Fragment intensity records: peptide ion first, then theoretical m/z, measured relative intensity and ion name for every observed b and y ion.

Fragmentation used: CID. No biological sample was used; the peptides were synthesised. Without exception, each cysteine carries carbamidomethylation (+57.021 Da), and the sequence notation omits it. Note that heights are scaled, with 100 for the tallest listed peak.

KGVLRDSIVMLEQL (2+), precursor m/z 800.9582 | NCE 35
260.160	2 "y2"
285.192	1 "b3"
389.203	2 "y3"
398.276	1 "b4"
435.264	1 "b8^2"
502.287	3 "y4"
550.318	5 "b10^2"
554.377	11 "b5"
602.324	3 "y10^2"
606.860	4 "b11^2"
633.328	6 "y5"
669.404	100 "b6"
671.382	16 "b12^2"
708.400	4 "y12^2"
732.396	3 "y6"
735.411	49 "b13^2"
756.436	10 "b7"
845.480	1 "y7"
869.520	4 "b8"
932.512	3 "y8"
968.589	8 "b9"
1047.539	1 "y9"
1099.629	6 "b10"
1203.640	1 "y10"
1212.713	5 "b11"
1316.724	1 "y11"
1341.756	6 "b12"
1415.793	1 "y12"
1469.814	1 "b13"
1472.814	1 "y13"

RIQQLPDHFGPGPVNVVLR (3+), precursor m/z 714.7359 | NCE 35
263.658	1 "b4^2"
270.192	2 "b2"
288.203	4 "y2"
320.200	1 "b5^2"
350.229	4 "y6^2"
387.271	2 "y3"
398.251	6 "b3"
398.756	6 "y7^2"
426.240	1 "b7^2"
427.266	3 "y8^2"
475.793	33 "y9^2"
486.340	11 "y4"
494.770	83 "b8^2"
504.303	8 "y10^2"
526.310	7 "b4"
568.304	30 "b9^2"
577.838	18 "y11^2"
596.815	72 "b10^2"
600.383	15 "y5"
639.394	39 "b5"
645.341	6 "b11^2"
646.367	12 "y12^2"
673.852	18 "b12^2"
699.451	4 "y6"
722.378	1 "b13^2"
736.446	2 "b6"
752.407	14 "y14^2"
771.912	3 "b14^2"
796.504	25 "y7"
808.949	5 "y15^2"
828.934	14 "b15^2"
851.473	48 "b7"
853.525	17 "y8"
872.978	1 "y16^2"
878.468	7 "b16^2"
928.002	7 "b17^2"
937.008	5 "y17^2"
950.578	73 "y9"
984.544	9 "b18^2"
988.532	32 "b8"
1007.600	100 "y10"
1135.601	5 "b9"
1154.668	20 "y11"
1192.622	6 "b10"
1289.675	1 "b11"
1291.727	1 "y12"
1346.696	1 "b12"
1406.754	1 "y13"
1503.807	1 "y14"

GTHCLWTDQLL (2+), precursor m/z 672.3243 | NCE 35
245.186	7 "y2"
285.129	1 "b5^2"
296.135	1 "b3"
373.245	4 "y3"
378.168	1 "b6^2"
456.166	2 "b4"
486.206	1 "b8^2"
488.271	2 "y4"
550.235	12 "b9^2"
569.250	7 "b5"
589.319	14 "y5"
593.290	42 "y9^2"
606.777	100 "b10^2"
643.814	1 "y10^2"
755.329	16 "b6"
775.398	6 "y6"
856.377	6 "b7"
888.483	1 "y7"
971.404	5 "b8"
1048.513	1 "y8"
1099.463	12 "b9"

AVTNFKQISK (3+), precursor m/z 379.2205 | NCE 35
147.113	1 "y1"
171.113	6 "b2"
174.118	1 "y3^2"
234.145	1 "y2"
238.147	1 "y4^2"
272.160	1 "b3"
302.195	1 "y5^2"
331.187	1 "b6^2"
347.229	1 "y3"
375.729	1 "y6^2"
386.203	1 "b4"
395.216	1 "b7^2"
432.751	1 "y7^2"
451.758	1 "b8^2"
475.287	1 "y4"
483.274	100 "y8^2"
495.274	1 "b9^2"
532.809	6 "y9^2"
533.272	6 "b5"
603.382	1 "y5"
661.367	1 "b6"
750.451	1 "y6"
789.425	1 "b7"

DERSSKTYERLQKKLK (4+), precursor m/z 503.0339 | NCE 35
147.113	1 "y1"
201.093	3 "b3^2"
215.487	1 "y5^3"
235.117	1 "b6^3"
245.077	5 "b2"
253.181	1 "y6^3"
260.197	4 "y2"
305.215	1 "y7^3"
323.154	1 "b8^3"
348.229	1 "y8^3"
352.172	25 "b6^2"
366.168	1 "b9^3"
379.268	1 "y6^2"
388.292	4 "y3"
401.178	7 "b3"
402.584	35 "y9^3"
402.696	35 "b7^2"
436.266	32 "y10^3"
455.897	2 "b11^3"
457.319	6 "y7^2"
478.965	11 "y11^3"
484.228	12 "b8^2"
488.210	26 "b4"
498.583	1 "b12^3"
507.975	2 "y12^3"
516.387	4 "y4"
521.840	13 "y8^2"
541.281	8 "b13^3"
575.242	40 "b5"
583.980	92 "b14^3"
603.372	38 "y9^2"
621.674	49 "b15^3"
626.799	5 "b10^2"
632.034	9 "y15^3"
644.445	2 "y5"
653.896	86 "y10^2"
683.341	3 "b11^2"
703.337	100 "b6"
717.943	2 "y11^2"
747.371	5 "b12^2"
757.529	1 "y6"
761.459	1 "y12^2"
804.385	1 "b7"
804.975	1 "y13^2"
811.418	11 "b13^2"
875.466	2 "b14^2"
883.026	1 "y14^2"
913.631	1 "y7"
947.547	2 "y15^2"
967.448	1 "b8"
1042.673	1 "y8"
1096.491	1 "b9"
1205.736	1 "y9"

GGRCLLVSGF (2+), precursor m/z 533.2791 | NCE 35
166.086	41 "y1"
223.108	15 "y2"
271.151	3 "b3"
310.140	36 "y3"
329.179	2 "b6^2"
409.208	29 "y4"
422.229	12 "b8^2"
431.182	6 "b4"
450.740	77 "b9^2"
476.258	12 "y8^2"
504.768	21 "y9^2"
522.292	18 "y5"
544.266	8 "b5"
635.376	6 "y6"
657.350	29 "b6"
756.419	100 "b7"
795.407	2 "y7"
843.451	22 "b8"
900.472	35 "b9"
951.508	5 "y8"
1008.530	1 "y9"

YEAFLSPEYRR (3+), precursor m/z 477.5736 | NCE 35
166.114	1 "y2^2"
175.119	1 "y1"
247.645	2 "y3^2"
293.113	23 "b2"
312.167	1 "y4^2"
331.220	1 "y2"
360.693	5 "y5^2"
364.150	5 "b3"
404.209	9 "y6^2"
460.751	14 "y7^2"
494.283	1 "y3"
511.219	2 "b4"
534.285	25 "y8^2"
569.804	100 "y9^2"
623.326	1 "y4"
624.303	1 "b5"
634.325	14 "y10^2"
711.335	1 "b6"
720.379	1 "y5"
807.411	1 "y6"
808.388	1 "b7"
920.495	1 "y7"
937.430	1 "b8"
1067.563	1 "y8"

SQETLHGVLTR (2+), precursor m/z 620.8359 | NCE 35
175.119	1 "y1"
216.098	11 "b2"
273.174	1 "y5^2"
276.167	5 "y2"
341.703	8 "y6^2"
345.140	8 "b3"
377.180	1 "b7^2"
389.251	21 "y3"
398.245	2 "y7^2"
426.714	1 "b8^2"
446.188	7 "b4"
448.769	7 "y8^2"
483.256	1 "b9^2"
488.319	9 "y4"
513.291	26 "y9^2"
545.341	81 "y5"
559.272	8 "b5"
577.320	3 "y10^2"
682.399	100 "y6"
696.331	30 "b6"
753.353	6 "b7"
795.484	30 "y7"
852.421	19 "b8"
896.531	35 "y8"
965.505	8 "b9"
1025.574	34 "y9"
1066.553	3 "b10"
1153.632	1 "y10"

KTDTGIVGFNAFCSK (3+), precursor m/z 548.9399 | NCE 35
173.092	1 "b3^2"
223.616	1 "b4^2"
234.145	13 "y2"
271.126	3 "y4^2"
306.644	6 "y5^2"
308.669	2 "b6^2"
345.177	1 "b3"
358.203	33 "b7^2"
363.666	22 "y6^2"
386.714	30 "b8^2"
394.175	29 "y3"
437.200	21 "y7^2"
446.225	20 "b4"
460.248	67 "b9^2"
465.711	67 "y8^2"
503.246	15 "b5"
515.245	59 "y9^2"
517.269	58 "b10^2"
541.244	100 "y4"
552.788	1 "b11^2"
600.298	5 "y11^2"
612.281	71 "y5"
616.330	89 "b6"
626.322	28 "b12^2"
650.821	4 "y12^2"
706.337	26 "b13^2"
708.335	5 "y13^2"
715.398	68 "b7"
726.324	71 "y6"
749.853	16 "b14^2"
758.859	3 "y14^2"
772.420	30 "b8"
873.392	22 "y7"
919.488	14 "b9"
930.414	31 "y8"
1029.482	2 "y9"
1033.531	3 "b10"
1104.568	1 "b11"
1142.566	1 "y10"
1251.637	1 "b12"

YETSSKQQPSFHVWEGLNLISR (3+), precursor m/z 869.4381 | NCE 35
262.151	2 "y2"
293.113	5 "b2"
358.227	1 "y6^2"
375.235	2 "y3"
394.161	3 "b3"
412.693	1 "b7^2"
451.259	1 "y8^2"
481.193	1 "b4"
488.319	3 "y4"
525.249	1 "b9^2"
544.298	1 "y9^2"
568.225	6 "b5"
602.362	10 "y5"
642.299	2 "b11^2"
662.362	15 "y11^2"
710.828	54 "b12^2"
715.446	8 "y6"
735.896	5 "y12^2"
760.362	49 "b13^2"
772.468	95 "y7"
779.412	11 "y13^2"
824.378	11 "b7"
827.939	48 "y14^2"
853.402	19 "b14^2"
891.968	3 "y15^2"
901.510	32 "y8"
917.923	16 "b15^2"
946.434	10 "b16^2"
952.437	18 "b8"
955.997	8 "y16^2"
1002.976	5 "b17^2"
1020.045	18 "y17^2"
1049.490	2 "b9"
1059.998	3 "b18^2"
1063.561	16 "y18^2"
1087.589	100 "y9"
1107.077	15 "y19^2"
1116.540	7 "b19^2"
1136.522	4 "b10"
1157.601	28 "y20^2"
1173.082	9 "b20^2"
1186.658	32 "y10"
1216.598	4 "b21^2"
1283.590	12 "b11"
1323.717	5 "y11"
1420.649	1 "b12"
1470.785	1 "y12"
1519.718	1 "b13"
1557.817	1 "y13"
1654.870	2 "y14"
1782.929	1 "y15"
1834.839	1 "b15"

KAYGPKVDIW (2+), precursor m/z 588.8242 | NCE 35
200.139	6 "b2"
205.097	25 "y1"
259.142	1 "b5^2"
318.181	20 "y2"
323.190	1 "b6^2"
330.689	1 "y5^2"
363.203	14 "b3"
372.724	2 "b7^2"
407.727	3 "y7^2"
420.224	8 "b4"
430.237	19 "b8^2"
433.208	1 "y3"
486.779	100 "b9^2"
489.258	1 "y8^2"
517.277	3 "b5"
532.277	4 "y4"
645.372	12 "b6"
660.372	4 "y5"
744.440	16 "b7"
757.424	11 "y6"
814.446	17 "y7"
859.467	39 "b8"
972.551	75 "b9"
977.509	30 "y8"
1048.546	34 "y9"

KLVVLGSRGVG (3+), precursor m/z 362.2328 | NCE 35
171.131	1 "b3^2"
175.108	1 "y2"
220.665	3 "b4^2"
232.129	2 "y3"
238.135	3 "y5^2"
242.186	1 "b2"
266.646	30 "y6^2"
277.207	43 "b5^2"
305.718	24 "b6^2"
323.188	25 "y7^2"
341.255	8 "b3"
349.234	4 "b7^2"
372.722	2 "y8^2"
388.230	3 "y4"
422.256	2 "y9^2"
427.285	13 "b8^2"
440.323	100 "b4"
455.795	9 "b9^2"
475.262	11 "y5"
505.329	58 "b10^2"
532.284	74 "y6"
553.407	21 "b5"
610.429	6 "b6"
645.368	2 "y7"
697.461	1 "b7"
744.436	1 "y8"
843.505	1 "y9"

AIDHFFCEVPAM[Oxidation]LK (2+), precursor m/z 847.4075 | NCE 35
260.197	3 "y2"
402.220	1 "y7^2"
407.232	6 "y3"
437.214	11 "b4"
446.195	3 "b7^2"
478.269	4 "y4"
482.236	1 "y8^2"
510.716	1 "b8^2"
560.250	5 "b9^2"
575.322	81 "y5"
584.283	30 "b5"
608.776	1 "b10^2"
629.304	1 "y10^2"
644.295	5 "b11^2"
674.391	23 "y6"
697.833	39 "y11^2"
731.351	20 "b6"
755.347	24 "y12^2"
774.355	6 "b13^2"
803.433	18 "y7"
811.889	6 "y13^2"
891.382	10 "b7"
963.464	25 "y8"
1020.424	25 "b8"
1110.532	42 "y9"
1119.493	100 "b9"
1216.546	1 "b10"
1257.601	20 "y10"
1287.583	5 "b11"
1434.618	6 "b12"
1547.702	5 "b13"

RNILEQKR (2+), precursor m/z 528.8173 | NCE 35
175.119	31 "y1"
249.163	1 "b4^2"
271.151	4 "b2"
303.214	6 "y2"
337.203	1 "y5^2"
377.714	7 "b6^2"
384.235	9 "b3"
393.745	14 "y6^2"
431.272	29 "y3"
441.761	4 "b7^2"
450.767	20 "y7^2"
497.319	21 "b4"
560.315	4 "y4"
626.362	32 "b5"
673.399	8 "y5"
754.421	14 "b6"
786.483	9 "y6"
882.516	100 "b7"
900.526	18 "y7"